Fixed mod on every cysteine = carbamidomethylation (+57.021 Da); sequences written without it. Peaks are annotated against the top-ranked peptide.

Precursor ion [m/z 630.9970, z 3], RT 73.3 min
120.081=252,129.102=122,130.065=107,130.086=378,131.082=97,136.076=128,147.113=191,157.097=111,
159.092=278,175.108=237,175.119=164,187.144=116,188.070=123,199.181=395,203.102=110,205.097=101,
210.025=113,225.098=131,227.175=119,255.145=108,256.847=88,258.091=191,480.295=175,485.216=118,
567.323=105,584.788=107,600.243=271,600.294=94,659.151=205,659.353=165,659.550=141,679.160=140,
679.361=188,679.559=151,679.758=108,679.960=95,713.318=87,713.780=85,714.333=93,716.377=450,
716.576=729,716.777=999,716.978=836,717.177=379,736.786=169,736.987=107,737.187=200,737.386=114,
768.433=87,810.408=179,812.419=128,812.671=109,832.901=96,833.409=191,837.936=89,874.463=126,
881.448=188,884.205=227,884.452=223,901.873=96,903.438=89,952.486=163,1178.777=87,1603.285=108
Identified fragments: 147.113 -> y1 +K | 480.295 -> y4 +PHV | 567.323 -> y5 +S | 810.408 -> y7 +DQ | 881.448 -> y8 +A | 952.486 -> y9 +A | 832.901 -> y15^2 | 227.175 -> b2 +LL | 129.102 -> y1-H2O | 130.086 -> y1-NH3 | 199.181 -> a2 | 833.409 -> y15^2+i
Call: LLPCVQDLAADQSPHVK
Confidence: 90%
Chemical formula: C82H135N23O26S
Monoisotopic mass: 1889.9669 Da
Intensity explained: 19%
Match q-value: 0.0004
Protein: Protein phosphatase 2A regulatory subunit A and related proteins (A0A0F7SH63)
Position in protein: 318-334

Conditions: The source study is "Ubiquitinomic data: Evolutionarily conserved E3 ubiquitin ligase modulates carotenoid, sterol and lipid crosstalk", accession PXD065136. The specimen is from Phaffia rhodozyma. Sample details: strain: CBS 6938; material: cells; time: 12 h culture; extract: K-ε-GG ubiquitin remnant peptide enrichment. Digested with trypsin. For these measurements the instrument was Q Exactive HF-X and fragmentation was done by HCD.